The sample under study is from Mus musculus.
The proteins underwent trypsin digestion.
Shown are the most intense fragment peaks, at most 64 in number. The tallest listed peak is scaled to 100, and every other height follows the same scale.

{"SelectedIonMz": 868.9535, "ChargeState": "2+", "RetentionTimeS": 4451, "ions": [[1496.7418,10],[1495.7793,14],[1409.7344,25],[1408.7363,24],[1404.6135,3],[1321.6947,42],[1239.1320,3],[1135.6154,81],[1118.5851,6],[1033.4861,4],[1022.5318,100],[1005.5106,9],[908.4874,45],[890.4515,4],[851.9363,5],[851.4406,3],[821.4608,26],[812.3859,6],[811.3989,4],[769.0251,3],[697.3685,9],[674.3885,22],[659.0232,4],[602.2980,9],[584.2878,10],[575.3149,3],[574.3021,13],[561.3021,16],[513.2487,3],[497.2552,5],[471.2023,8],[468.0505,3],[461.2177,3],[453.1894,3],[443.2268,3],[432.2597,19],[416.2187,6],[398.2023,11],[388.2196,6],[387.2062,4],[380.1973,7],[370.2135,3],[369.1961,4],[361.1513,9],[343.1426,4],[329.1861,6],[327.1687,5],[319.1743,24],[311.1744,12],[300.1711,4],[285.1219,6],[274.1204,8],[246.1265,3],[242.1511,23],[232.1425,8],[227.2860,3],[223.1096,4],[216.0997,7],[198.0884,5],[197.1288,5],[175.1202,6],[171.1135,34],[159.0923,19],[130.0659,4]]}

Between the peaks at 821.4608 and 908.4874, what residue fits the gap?
Taking the difference yields 87.0266, in agreement with serine (S), residue mass 87.0320.

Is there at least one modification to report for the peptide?
The answer is no.

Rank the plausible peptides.
LGASSWLNSFLELSGR 99%

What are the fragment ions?
imm W	159.0923
b2	171.1135
y1	175.1202
internal-GAS-H2O	198.0884
internal-GAS	216.0997
y2	232.1425
b3	242.1511
internal-SW-CO	246.1265
internal-SW	274.1204
internal-WL	300.1711
b4-H2O	311.1744
y3	319.1743
b4	329.1861
internal-SSW-H2O	343.1426
internal-SSW	361.1513
internal-SWL-H2O	369.1961
internal-SWL	387.2062
a5	388.2196
b5-H2O	398.2023
b5	416.2187
y4	432.2597
y5	561.3021
a6	574.3021
b6-H2O	584.2878
b6	602.2980
y6	674.3885
b7-H2O	697.3685
b8-NH3	812.3859
y7	821.4608
y8	908.4874
y9-NH3	1005.5106
y9	1022.5318
y10-NH3	1118.5851
y10	1135.6154
y11	1321.6947
y12	1408.7363
y12 isotope	1409.7344
y13	1495.7793

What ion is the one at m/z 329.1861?
m/z 329.1861 is due to b4, that is, the first 4 residues (LGAS), charge 1+.

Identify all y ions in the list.
y1, y2, y3, y4, y5, y6, y7, y8, y9, y10, y11, y12 and y13.

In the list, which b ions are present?
b2, b3, b4, b5 and b6.

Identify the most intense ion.
The identity of the m/z 1022.5318 peak is y9: the last 9 residues (NSFLELSGR), charge 1+.